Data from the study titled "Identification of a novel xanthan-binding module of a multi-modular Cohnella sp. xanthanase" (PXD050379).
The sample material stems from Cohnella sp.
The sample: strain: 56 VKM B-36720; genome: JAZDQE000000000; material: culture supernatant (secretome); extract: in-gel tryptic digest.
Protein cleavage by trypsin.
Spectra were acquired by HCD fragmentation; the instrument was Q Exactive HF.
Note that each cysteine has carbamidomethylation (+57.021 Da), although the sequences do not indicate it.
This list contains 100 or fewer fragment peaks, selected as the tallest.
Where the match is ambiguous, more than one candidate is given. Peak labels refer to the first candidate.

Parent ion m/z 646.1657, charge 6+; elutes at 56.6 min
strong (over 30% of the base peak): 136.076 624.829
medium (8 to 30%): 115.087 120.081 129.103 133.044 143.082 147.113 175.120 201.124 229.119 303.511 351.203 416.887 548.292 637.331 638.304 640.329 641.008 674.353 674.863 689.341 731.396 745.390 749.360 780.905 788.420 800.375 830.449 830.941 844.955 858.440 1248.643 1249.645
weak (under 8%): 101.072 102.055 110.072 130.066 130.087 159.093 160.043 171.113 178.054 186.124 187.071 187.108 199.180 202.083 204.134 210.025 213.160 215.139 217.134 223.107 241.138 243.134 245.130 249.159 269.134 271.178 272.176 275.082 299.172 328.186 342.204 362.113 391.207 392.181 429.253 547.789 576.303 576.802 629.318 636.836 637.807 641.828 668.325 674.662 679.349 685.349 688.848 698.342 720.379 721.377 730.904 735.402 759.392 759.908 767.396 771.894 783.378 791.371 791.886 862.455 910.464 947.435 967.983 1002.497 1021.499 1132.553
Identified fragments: 101.072 [immonium Q], 102.055 [immonium E], 110.072 [immonium H], 115.087 [a2], 120.081 [immonium F], 129.103 [y1-H2O], 130.087 [y1-NH3], 133.044 [immonium C(cam)], 136.076 [immonium Y], 143.082 [b2], 147.113 [y1], 171.113 [AV internal], 186.124 [y2-H2O], 187.108 [y2-NH3], 201.124 [ID-CO internal], 202.083 [NS internal], 204.134 [y2], 213.160 [IV internal], 217.134 [PF-CO internal], 229.119 [ID internal], 245.130 [PF internal], 271.178 [a4], 275.082 [CN internal], 299.172 [b4], 328.186 [DIV internal], 342.204 [IDI internal], 351.203 [y3], 362.113 [CNS internal], 391.207 [VPGH internal], 392.181 [b8-NH3++], 416.887 [y11+++], 547.789 [y9++], 548.292 [y9++ 13C], 576.303 [y10++], 576.802 [y10++ 13C], 624.829 [y11++], 668.325 [b7-NH3], 674.353 [y12++], 685.349 [b7], 688.848 [b13++], 721.377 [y6], 730.904 [y13++], 745.390 [b14++], 771.894 [b15-H2O++], 780.905 [b15++], 788.420 [y14++], 800.375 [b8], 830.449 [b16++], 844.955 [y15++], 858.440 [y7], 910.464 [b17++], 947.435 [b9], 1002.497 [b19-NH3++], 1132.553 [b11], 1248.643 [y11], 1249.645 [y11 13C]
First choice: AAGVKEEDFGKPFIAVCNSYIDIVPGHVHLQEFGK (uncertain); or AAGVKEEDFGKPFIAVCNSYLDIVPGHVHLQEFGK (uncertain)
The I/L forms fit the peaks equally well.